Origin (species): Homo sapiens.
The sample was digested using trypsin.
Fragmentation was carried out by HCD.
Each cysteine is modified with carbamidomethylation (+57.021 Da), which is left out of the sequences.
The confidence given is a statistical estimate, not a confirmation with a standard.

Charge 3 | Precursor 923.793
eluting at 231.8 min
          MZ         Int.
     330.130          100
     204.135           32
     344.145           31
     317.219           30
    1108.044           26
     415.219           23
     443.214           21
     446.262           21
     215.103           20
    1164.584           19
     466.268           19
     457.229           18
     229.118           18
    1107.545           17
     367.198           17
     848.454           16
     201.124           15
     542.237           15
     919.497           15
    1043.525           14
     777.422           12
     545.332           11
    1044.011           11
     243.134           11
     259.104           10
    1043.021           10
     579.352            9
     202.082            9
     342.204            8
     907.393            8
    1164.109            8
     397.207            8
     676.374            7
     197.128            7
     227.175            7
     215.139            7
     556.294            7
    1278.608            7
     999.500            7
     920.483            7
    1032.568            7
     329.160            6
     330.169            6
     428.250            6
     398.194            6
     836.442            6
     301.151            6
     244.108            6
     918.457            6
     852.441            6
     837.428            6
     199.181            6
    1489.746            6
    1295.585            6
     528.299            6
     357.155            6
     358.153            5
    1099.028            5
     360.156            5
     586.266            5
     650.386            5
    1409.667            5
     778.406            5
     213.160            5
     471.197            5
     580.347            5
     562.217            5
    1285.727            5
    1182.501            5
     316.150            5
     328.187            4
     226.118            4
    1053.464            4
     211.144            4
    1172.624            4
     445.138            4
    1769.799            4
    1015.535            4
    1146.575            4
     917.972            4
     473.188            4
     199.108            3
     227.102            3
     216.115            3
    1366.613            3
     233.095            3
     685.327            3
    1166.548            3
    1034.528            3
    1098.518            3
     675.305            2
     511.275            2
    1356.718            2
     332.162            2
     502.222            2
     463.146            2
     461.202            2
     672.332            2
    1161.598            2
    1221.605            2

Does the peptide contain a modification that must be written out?
No, none to report.

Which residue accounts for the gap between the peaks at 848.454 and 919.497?
Gap of 71.043 observed, consistent with residue mass 71.037 for alanine (A).

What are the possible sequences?
VDDLLESYMGIRDTELAATMVELGK
Match confidence: almost certain, 99%
Other candidates: n/a

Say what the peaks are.
199.181 internal LL-CO, 201.124 internal DL-CO, 204.135 y(2), 215.103 b(2), 215.139 internal LE-CO, 227.175 internal LL, 229.118 internal DL, 233.095 internal TM, 243.134 internal LE, 317.219 y(3), 330.130 b(3), 330.169 y(6)-NH3 2+, 332.162 internal TMV, 342.204 internal DLL, 344.145 internal DDL, 360.156 internal MVE, 415.219 a(4), 428.250 y(4)-H2O, 443.214 b(4), 446.262 y(4), 457.229 internal DDLL, 502.222 internal RDTE, 528.299 y(5)-NH3, 545.332 y(5), 556.294 b(5), 676.374 y(6), 685.327 b(6), 777.422 y(7), 848.454 y(8), 852.441 y(16) 2+, 917.972 y(17) 2+, 919.497 y(9), 999.500 y(18) 2+, 1015.535 y(10)-NH3, 1032.568 y(10), 1034.528 y(19)-NH3 2+, 1043.021 y(19) 2+, 1043.525 y(19) 2+ 13C, 1098.518 y(20)-H2O 2+, 1099.028 y(20)-NH3 2+, 1107.545 y(20) 2+, 1108.044 y(20) 2+ 13C, 1161.598 y(11)

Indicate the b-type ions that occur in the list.
b2, b3, b4, b5 and b6.